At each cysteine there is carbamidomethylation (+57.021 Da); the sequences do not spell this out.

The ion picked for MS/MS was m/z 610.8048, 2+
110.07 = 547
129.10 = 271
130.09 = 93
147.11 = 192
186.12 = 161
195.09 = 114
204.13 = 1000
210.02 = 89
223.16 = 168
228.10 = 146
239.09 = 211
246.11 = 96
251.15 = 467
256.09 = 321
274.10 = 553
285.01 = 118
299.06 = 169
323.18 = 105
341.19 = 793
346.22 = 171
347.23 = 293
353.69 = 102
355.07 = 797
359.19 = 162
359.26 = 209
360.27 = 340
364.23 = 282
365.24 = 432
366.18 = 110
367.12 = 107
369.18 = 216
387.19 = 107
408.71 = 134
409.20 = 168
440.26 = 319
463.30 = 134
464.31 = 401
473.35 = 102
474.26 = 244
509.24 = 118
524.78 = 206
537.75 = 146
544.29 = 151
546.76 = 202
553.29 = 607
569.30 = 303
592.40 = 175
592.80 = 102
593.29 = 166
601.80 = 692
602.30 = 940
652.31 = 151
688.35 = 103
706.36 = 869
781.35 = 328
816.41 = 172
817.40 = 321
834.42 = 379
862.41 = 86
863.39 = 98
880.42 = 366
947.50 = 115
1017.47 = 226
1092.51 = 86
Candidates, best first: {"N[Deamidated]GTLQHEVHGK": "confident"}
Mods: deamidation on N1
Theoretical neutral mass: 1219.5945 Da
Precursor mass error: +0.4 ppm
Explained intensity: 69%
Cleavages seen: 10 of 10
From protein: Small ribosomal subunit protein uS5 (rpsE, Q2SU44)
Protein's organism: Burkholderia thailandensis
Measured neutral mass: 1219.595 Da
Residues whose order the peaks leave open: none
Peak labels:
y1 147.11
y2 204.13
y3 341.19
y4 440.26
y5 569.30
y6 706.36
y6^2 353.69
y7 834.42
y8 947.50
y8^2 474.26
y9^2 524.78
y10^2 553.29
b3 274.10
b4 387.19
b6 652.31
b7 781.35
b8 880.42
b9 1017.47
b9^2 509.24
b10^2 537.75
y1-H2O 129.10
y1-NH3 130.09
y2-H2O 186.12
y3-H2O 323.18
y6-H2O 688.35
y7-H2O 816.41
y7-NH3 817.40
y7-H2O^2 408.71
y7-NH3^2 409.20
y10-H2O^2 544.29
b3-H2O 256.09
b4-H2O 369.18
b8-H2O 862.41
b8-NH3 863.39
a3 246.11
a4 359.19
prec-H2O^2 601.80
prec-NH3^2 602.30
int(HG) 195.09
int(HEV) 366.18
immonium H 110.07

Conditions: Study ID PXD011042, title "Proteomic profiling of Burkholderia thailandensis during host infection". The study's record names Homo sapiens and Burkholderia thailandensis. Click reaction with biotin-alkyne and streptavidin enrichment; short SDS-PAGE lane cut into 10 bands, in-gel trypsin digestion; nanoLC C18 coupled to Q Exactive, data-dependent top-15, label-free spectral counting. Recorded for this sample: extract: total lysate (input); fraction: gel band 9. Proteins were subjected to digestion with trypsin. Instrument for these spectra: Q Exactive.